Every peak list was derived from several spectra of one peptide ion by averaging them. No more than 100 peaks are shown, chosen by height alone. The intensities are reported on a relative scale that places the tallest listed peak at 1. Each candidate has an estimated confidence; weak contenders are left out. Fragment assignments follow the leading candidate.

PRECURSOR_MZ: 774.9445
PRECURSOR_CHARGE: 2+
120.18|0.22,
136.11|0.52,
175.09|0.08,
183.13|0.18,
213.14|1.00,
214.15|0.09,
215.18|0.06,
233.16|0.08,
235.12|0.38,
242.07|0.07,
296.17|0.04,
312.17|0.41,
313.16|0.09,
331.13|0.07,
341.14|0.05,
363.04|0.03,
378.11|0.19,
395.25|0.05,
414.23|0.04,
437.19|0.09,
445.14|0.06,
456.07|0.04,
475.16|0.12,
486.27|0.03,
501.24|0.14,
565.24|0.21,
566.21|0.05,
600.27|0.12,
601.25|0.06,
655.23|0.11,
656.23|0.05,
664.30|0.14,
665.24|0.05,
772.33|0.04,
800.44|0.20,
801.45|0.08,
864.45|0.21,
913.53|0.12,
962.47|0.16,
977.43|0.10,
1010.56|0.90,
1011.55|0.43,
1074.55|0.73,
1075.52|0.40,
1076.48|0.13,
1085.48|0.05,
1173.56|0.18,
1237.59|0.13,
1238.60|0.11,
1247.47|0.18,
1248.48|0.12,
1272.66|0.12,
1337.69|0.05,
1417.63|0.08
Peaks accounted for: 175.09 (y1 +R) | 565.24 (y5) | 664.30 (y6 +V) | 864.45 (y8 +SL) | 977.43 (y9 +L) | 1074.55 (y10 +P) | 1237.59 (y11 +Y) | 213.14 (b2 +LV) | 312.17 (b3 +V) | 475.16 (b4 +Y) | 772.33 (b7 +PLS) | 136.11 (imm. Y) | 566.21 (y5 iso1) | 665.24 (y6 iso1) | 1075.52 (y10 iso1) | 1238.60 (y11 iso1)
Candidate peptides: {"LVVYPLSLVGVSM[+15.9949]R": "firm, 99%"}
Modifications: oxidation on M13
Chemical formula: C71H121N17O19S
Matched intensity: 46%
Bond coverage: 9 of 13
Order not shown by the fragments: L1-V2, G10-M13

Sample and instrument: Sample source (organism): Zea mays. Precursor fragmentation: HCD. Fragment tolerance: 0.5 m/z.